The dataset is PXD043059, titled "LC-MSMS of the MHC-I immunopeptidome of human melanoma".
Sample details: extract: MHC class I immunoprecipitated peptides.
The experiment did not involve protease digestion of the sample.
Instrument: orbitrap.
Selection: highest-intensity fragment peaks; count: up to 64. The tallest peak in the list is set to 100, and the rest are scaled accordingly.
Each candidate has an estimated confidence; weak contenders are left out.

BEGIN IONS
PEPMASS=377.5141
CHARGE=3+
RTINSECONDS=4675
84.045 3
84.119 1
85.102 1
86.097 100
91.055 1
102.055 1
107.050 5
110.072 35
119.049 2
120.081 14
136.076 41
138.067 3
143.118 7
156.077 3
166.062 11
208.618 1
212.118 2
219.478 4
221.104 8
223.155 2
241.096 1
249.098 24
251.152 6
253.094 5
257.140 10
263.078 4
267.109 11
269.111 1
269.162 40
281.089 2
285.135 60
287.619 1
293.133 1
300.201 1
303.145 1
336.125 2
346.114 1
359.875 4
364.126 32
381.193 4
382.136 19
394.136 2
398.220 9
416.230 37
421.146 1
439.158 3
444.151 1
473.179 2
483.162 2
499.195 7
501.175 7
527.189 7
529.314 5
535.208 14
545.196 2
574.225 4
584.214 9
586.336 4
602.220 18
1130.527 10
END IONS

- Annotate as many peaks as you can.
  immonium E-H2O 84.045
immonium L/I 86.097
a1 102.055
immonium H 110.072
immonium F 120.081
immonium Y 136.076
y3^2+ 208.618
b2-H2O 249.098
y2-H2O 251.152
int(HD) 253.094
int(FH-CO) 257.140
b2 267.109
y2 269.162
int(FH) 285.135
b3-H2O 364.126
b3 382.136
y3-H2O 398.220
y3 416.230
int(HDYG) 473.179
b4-H2O 527.189
y4 529.314
b4 545.196
a5 574.225
b5-H2O 584.214
y5 586.336
b5 602.220
precursor 1130.527

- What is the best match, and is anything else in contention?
  - EHDYGLFHL (confidence 99%)